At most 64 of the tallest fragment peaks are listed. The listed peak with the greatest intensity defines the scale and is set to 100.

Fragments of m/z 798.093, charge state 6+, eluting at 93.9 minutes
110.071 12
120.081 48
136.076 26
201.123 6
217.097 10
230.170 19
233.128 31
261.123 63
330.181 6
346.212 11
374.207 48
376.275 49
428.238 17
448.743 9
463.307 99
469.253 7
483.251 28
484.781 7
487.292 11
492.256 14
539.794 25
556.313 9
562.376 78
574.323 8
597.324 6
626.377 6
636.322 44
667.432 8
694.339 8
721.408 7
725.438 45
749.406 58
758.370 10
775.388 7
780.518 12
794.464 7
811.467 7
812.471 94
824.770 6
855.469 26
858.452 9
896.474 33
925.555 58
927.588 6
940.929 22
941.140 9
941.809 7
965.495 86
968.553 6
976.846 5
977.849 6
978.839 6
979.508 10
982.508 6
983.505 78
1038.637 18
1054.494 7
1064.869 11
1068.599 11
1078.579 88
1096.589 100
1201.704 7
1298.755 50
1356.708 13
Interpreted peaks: 376.275 (y1); 855.469 (y5); 428.238 (y5++); 968.553 (y6); 484.781 (y6++); 626.377 (y9++); 775.388 (b5); 694.339 (b10++); 758.370 (b11++); 940.929 (b14++); 1054.494 (b17++); 941.140 (b21+++); 978.839 (b22+++); 110.071 (immonium H); 136.076 (immonium Y); 230.170 (cleaved tag)
Peptide call: [TMT6plex]-AMEVDERPTEQYSDIGGLDK[TMT6plex]QIQELVEAIVLPMNHK[TMT6plex] (high, 90%)
PTMs: a TMT 6/10/11-plex tag on the N-terminus, a TMT 6/10/11-plex tag on K20 and a TMT 6/10/11-plex tag on K36 | Matched intensity: 14% | Organism: Mus musculus | Order not fixed by the main ion series: A1-D5, E6-E10, Y12-D14, I15-G17, L18-Q21, Q23-E27, A28-V30, P32-H35
Probable co-eluting peptide: [TMT6plex]-TSSMIFSIPYIISYVSK[TMT6plex]/3 at m/z 798.78, with 463.307 (y2); 562.376 (y3); 636.322 (b4); 725.438 (y4); 749.406 (b5); 812.471 (y5); 896.474 (b6); 925.555 (y6); 983.505 (b7); 1038.637 (y7); 1096.589 (b8); 1201.704 (y8); 1298.755 (y9); 1356.708 (b10)

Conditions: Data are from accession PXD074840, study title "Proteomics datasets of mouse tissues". The sample was prepared from Mus musculus. Proteins were proteolysed with trypsin. Instrument used: Orbitrap Exploris 240. Fragmentation used: HCD.